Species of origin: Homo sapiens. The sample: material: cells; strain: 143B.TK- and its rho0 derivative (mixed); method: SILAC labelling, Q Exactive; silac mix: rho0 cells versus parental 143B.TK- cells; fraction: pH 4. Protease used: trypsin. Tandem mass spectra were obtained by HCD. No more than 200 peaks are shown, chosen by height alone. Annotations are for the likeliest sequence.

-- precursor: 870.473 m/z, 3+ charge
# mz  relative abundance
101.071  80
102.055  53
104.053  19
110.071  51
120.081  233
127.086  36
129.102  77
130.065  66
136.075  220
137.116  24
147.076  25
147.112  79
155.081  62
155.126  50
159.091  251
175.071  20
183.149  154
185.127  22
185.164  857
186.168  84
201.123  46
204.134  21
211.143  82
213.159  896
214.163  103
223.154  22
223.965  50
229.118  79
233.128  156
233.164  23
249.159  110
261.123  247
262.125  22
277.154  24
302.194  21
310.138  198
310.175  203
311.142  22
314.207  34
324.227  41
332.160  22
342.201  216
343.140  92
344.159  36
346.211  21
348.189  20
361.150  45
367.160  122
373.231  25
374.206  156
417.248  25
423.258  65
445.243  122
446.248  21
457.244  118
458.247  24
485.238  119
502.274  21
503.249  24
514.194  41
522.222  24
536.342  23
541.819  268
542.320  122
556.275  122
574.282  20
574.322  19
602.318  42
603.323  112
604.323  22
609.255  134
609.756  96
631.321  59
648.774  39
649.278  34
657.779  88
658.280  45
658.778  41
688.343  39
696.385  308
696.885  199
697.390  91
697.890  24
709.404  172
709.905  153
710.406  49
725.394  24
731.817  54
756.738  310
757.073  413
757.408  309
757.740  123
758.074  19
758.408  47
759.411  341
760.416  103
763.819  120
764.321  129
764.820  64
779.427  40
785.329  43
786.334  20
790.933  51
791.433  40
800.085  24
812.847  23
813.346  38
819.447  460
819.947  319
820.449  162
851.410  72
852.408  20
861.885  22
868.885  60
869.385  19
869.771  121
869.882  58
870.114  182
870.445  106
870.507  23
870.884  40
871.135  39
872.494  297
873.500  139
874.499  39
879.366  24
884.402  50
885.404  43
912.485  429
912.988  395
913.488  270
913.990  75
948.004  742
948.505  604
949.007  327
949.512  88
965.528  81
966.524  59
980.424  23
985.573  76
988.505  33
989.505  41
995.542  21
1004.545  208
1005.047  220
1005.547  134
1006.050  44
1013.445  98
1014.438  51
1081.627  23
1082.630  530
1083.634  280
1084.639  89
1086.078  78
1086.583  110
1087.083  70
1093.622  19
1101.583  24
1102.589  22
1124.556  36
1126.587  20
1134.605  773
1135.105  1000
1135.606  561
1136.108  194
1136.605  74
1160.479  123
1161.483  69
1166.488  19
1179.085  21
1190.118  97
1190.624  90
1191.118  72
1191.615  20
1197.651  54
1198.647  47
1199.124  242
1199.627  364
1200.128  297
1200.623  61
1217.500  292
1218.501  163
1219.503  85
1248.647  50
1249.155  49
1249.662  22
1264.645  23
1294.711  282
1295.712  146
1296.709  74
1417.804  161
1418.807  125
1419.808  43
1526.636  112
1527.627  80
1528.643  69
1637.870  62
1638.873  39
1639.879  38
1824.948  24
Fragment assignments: 147.112 y1 +K, 310.175 y2 +Y, 423.258 y3 +I, 536.342 y4 +L, 779.427 y6 +NE, 965.528 y8 +SV, 1093.622 y9 +K, 1417.804 y12 +PNL, 709.404 y12++, 790.933 y13++ +Y, 1637.870 y14 +G, 819.447 y14++, 912.485 y15++ +W, 948.004 y16++ +A, 1004.545 y17++ +I, 1086.078 y18++ +Y, 1134.605 y19++ +P, 756.738 y19+++, 1199.124 y20++ +E, 1248.647 y21++ +V, 213.159 b2 +IV, 342.201 b3 +E, 602.318 b5 +PY, 129.102 y1-H2O, 147.076 y2-NH3++, 995.542 y17-H2O++, 1190.118 y20-H2O++, 185.164 a2, 314.207 a3, 574.322 a5, 185.127 internal IA, 201.123 internal VE-CO, 229.118 internal VE, 233.128 internal PY-CO, 249.159 internal YI-CO, 261.123 internal PY, 277.154 internal YI, 348.189 internal YIA, 374.206 internal PYI, 445.243 internal PYIA, 503.249 internal EPYI, 631.321 internal PYIAW, 688.343 internal PYIAWG, 102.055 imm(E), 136.075 imm(Y), 159.091 imm(W), 186.168 a2 13C, 214.163 b2 13C, 262.125 internal PY 13C, 446.248 internal PYIA 13C, 709.905 y12++ 13C, 710.406 y12++ 13C2, 757.073 y19+++ 13C, 757.408 y19+++ 13C2, 757.740 y19+++ 13C3, 791.433 y13++ 13C, 819.947 y14++ 13C, 820.449 y14++ 13C2, 912.988 y15++ 13C, 913.488 y15++ 13C2, 913.990 y15++ 13C3, 948.505 y16++ 13C, 949.007 y16++ 13C2, 949.512 y16++ 13C3, 966.524 y8 13C, 1005.047 y17++ 13C, 1005.547 y17++ 13C2, 1006.050 y17++ 13C3, 1086.583 y18++ 13C, 1087.083 y18++ 13C2, 1135.105 y19++ 13C, 1135.606 y19++ 13C2, 1136.108 y19++ 13C3, 1190.624 y20-H2O++ 13C, 1191.118 y20-H2O++ 13C2, 1191.615 y20-H2O++ 13C3, 1199.627 y20++ 13C, 1200.128 y20++ 13C2, 1200.623 y20++ 13C3, 1249.155 y21++ 13C, 1249.662 y21++ 13C2, 1418.807 y12 13C, 1419.808 y12 13C2, 1638.873 y14 13C, 1639.879 y14 13C2
Peptide call: IVEPYIAWGYPNLKSVNELIYK, probability 99%
Modifications: none; Chemical formula: C126H189N27O33; Calculated monoisotopic mass: 2608.3941 Da; Bonds covered: 17 of 21; Source protein: Large ribosomal subunit protein uL30 (RPL7, P18124); Residues: 135-156